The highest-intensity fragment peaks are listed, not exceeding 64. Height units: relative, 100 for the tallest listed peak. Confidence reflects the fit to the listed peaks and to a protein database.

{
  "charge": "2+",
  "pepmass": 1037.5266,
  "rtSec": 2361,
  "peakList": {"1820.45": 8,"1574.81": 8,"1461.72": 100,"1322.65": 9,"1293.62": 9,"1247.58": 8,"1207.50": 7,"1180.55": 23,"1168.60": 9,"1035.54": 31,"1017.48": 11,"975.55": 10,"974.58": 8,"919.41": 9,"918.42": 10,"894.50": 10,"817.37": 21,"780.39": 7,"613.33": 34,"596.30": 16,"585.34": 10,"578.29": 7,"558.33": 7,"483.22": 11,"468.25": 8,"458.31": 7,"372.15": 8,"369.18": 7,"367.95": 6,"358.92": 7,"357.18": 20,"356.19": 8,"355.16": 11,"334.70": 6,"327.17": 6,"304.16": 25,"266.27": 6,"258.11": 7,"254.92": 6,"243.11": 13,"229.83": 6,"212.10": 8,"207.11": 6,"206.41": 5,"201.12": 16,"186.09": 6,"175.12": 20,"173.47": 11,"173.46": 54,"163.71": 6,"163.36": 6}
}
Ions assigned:
y1 175.12
y2 304.16
y7 817.37
y8 918.42
y9 1017.48
y10 1180.55
y11 1293.62
y13 1461.72
y14 1574.81
b5 613.33
b8 894.50
b3-NH3 355.16
b4-NH3 483.22
b5-NH3 596.30
a5 585.34
internal-VT 201.12
internal-NQ 243.11
internal-NQL 356.19
internal-ENQ 372.15
Best match: KENQLPAIYVTPEATDER
Confidence: confident, 99%
Modified residues: none | Precursor mass error: +0.4 ppm | Share of listed intensity explained: 54% | Bond coverage: 9 of 17 | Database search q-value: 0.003 | Observed mass: 2073.039 Da

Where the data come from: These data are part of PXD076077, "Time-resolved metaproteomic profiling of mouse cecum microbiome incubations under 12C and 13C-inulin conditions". The proteins had been digested by trypsin. Peptides were fragmented with HCD and the spectra were recorded on Orbitrap Fusion.